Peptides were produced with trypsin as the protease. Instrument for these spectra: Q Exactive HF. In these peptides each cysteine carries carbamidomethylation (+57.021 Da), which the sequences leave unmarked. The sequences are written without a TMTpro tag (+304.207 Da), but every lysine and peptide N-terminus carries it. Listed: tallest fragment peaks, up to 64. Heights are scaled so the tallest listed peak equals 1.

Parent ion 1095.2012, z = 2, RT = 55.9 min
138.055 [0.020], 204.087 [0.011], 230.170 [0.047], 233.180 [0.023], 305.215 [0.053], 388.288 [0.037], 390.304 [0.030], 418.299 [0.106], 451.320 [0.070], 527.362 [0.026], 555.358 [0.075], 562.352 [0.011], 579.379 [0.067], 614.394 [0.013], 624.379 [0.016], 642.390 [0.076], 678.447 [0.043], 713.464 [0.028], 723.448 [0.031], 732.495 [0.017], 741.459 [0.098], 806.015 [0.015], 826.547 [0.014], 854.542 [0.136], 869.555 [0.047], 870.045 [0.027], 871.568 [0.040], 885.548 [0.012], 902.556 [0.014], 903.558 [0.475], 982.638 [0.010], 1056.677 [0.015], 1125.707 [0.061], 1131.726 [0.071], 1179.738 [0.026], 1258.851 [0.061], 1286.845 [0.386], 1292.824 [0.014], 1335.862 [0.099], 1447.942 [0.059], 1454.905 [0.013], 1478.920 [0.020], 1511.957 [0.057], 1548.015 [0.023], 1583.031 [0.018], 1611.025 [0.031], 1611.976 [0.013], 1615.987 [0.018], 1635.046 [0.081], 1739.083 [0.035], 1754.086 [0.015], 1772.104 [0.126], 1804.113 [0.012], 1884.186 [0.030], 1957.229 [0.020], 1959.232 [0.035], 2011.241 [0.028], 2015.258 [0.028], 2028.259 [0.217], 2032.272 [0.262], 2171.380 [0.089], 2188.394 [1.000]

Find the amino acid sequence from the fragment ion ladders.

The precursor at m/z 1095.2012, charge 2+, has a neutral mass of 2188.388 Da.

y series (read from the C-terminus; start 19.018, water plus a proton):
y1 451.320: +432.302 = K(+304.21)
y2 579.379: +128.059 = Q
y3 678.447: +99.068 = V
y5 903.558: +225.111 = a gap, perhaps P + Q
y6 1335.862: +432.304 = K(+304.21)
y8 1548.015: +212.153 = a gap, perhaps L/I + V
y9 1635.046: +87.031 = S
y10 1772.104: +137.058 = H
Delta mass, final y ion to intact peptide (MH+): 417.29 = L/I with the terminal +304.21

The b series is read from the N-terminus and starts from a proton (1.007):
b1 418.299: +417.292 = L/I with the terminal +304.21
b2 555.358: +137.059 = H
b3 642.390: +87.032 = S
b4 741.459: +99.069 = V
b5 854.542: +113.083 = L/I
b6 1286.845: +432.303 = K(+304.21)
b8 1511.957: +225.112 = a gap, perhaps P + Q
b9 1611.025: +99.068 = V
b10 1739.083: +128.058 = Q
Final b -> MH+ less water: 432.30 = K(+304.21)

These steps get as far as LHSVLK(225.112 Da)VQK, leaving the gaps open. L is written for L/I.

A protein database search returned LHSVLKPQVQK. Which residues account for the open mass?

PQ weighs 225.111, for the gap of 225.112.
The whole peptide comes to 2188.388 Da, against 2188.388 measured.

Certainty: almost certain, 99%
Annotated peaks: y5 903.558, b6 1286.845, b5 854.542, y10 1772.104, b1 418.299, y6 1335.862, b4 741.459, y9 1635.046, b3 642.390, b2 555.358, y1 451.320, y2 579.379, a6 1258.851, b8 1511.957, whole tag 305.215, y3 678.447, b10 1739.083, b9 1611.025, b4-H2O 723.448, a1 390.304, a4 713.464, b10++ 870.045, a2 527.362, y8 1548.015, a9 1583.031, int(SVLK) 732.495, b3-H2O 624.379, y10-H2O 1754.086, b9++ 806.015, a5 826.547, a3 614.394, y2-NH3 562.352